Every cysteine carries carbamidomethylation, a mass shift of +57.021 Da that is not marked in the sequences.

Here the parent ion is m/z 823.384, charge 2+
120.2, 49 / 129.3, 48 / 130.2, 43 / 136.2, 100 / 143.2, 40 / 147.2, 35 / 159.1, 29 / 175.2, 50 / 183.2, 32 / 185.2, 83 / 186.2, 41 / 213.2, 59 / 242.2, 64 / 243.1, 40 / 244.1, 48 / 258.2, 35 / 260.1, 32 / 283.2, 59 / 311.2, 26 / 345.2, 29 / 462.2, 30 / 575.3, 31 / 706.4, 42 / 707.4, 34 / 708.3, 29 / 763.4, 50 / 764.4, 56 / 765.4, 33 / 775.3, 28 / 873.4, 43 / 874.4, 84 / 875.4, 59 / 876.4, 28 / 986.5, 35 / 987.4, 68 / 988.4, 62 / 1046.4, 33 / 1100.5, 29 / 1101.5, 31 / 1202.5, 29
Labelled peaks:
| m/z | ion |
|---|---|
| 120.2 | imm F |
| 147.2 | y1 |
| 159.1 | imm W |
| 283.2 | a2 |
| 311.2 | b2 |
| 462.2 | y3 |
| 575.3 | y4 |
| 775.3 | y6 |
| 874.4 | y7 |
| 875.4 | y7+i |
| 1046.4 | y9 |
Best candidate: YFCEDGVTVLWEK
Reliability: 0.99
Modified residues: only the fixed ones; Theoretical neutral mass: 1644.7494 Da; Share of listed intensity explained: 26%; Backbone bonds with an ion: 7 of 12; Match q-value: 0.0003; Protein: 3-hydroxyanthranilate 3,4-dioxygenase (A0A913WP72); Precursor neutral mass: 1644.753 Da

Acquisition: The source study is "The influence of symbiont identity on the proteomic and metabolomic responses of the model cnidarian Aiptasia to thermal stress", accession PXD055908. Source organism: Exaiptasia diaphana. Digestion: trypsin. Instrument and fragmentation method: Orbitrap Fusion Lumos, HCD. Fragment tolerance: 0.5 m/z.